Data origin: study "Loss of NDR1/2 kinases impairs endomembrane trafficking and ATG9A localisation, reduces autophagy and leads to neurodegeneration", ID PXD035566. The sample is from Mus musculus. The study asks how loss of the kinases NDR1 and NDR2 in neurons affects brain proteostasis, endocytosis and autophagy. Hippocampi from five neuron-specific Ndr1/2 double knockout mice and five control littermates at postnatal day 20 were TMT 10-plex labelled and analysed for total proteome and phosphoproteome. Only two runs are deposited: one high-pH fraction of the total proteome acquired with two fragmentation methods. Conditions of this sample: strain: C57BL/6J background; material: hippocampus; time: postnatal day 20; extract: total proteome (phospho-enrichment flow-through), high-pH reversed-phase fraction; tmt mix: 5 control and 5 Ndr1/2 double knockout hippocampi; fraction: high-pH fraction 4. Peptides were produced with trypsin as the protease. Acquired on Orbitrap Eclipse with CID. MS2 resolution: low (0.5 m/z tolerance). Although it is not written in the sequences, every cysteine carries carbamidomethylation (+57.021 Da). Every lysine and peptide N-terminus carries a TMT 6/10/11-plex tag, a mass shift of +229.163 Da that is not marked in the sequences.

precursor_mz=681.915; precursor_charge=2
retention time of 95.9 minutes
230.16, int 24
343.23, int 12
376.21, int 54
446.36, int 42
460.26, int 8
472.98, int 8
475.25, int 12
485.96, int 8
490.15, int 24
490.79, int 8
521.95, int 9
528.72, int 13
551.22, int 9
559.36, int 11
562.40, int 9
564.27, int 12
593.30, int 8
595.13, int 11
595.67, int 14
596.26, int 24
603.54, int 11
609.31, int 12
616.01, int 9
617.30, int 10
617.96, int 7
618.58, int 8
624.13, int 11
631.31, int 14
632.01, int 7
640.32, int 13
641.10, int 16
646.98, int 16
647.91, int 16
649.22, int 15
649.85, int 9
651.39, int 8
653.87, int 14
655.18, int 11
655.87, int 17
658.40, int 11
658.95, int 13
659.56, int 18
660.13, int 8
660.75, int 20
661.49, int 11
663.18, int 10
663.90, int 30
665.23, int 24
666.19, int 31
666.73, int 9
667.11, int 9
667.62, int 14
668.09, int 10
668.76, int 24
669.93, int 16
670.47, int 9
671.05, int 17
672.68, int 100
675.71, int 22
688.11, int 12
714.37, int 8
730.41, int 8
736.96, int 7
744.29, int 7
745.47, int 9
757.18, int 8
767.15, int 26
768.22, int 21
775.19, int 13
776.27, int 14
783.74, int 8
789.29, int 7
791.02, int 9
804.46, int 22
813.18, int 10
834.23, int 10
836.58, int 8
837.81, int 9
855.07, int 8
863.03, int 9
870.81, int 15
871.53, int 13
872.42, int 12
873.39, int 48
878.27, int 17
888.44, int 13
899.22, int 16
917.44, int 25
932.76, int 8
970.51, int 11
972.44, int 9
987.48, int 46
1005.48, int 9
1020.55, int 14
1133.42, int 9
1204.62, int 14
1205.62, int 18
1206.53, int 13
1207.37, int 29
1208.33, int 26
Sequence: TDLESLVK
How sure: favoured
Close rivals: LDTESLVK, outside chance
Observed mass: 1361.815 Da
Assignments for the first candidate:
672.68  precursor-18^2
376.21  y1
987.48  b7
446.36  b2
917.44  y6
804.46  y5
888.44  b6
475.25  y2
559.36  b3
757.18  b5-18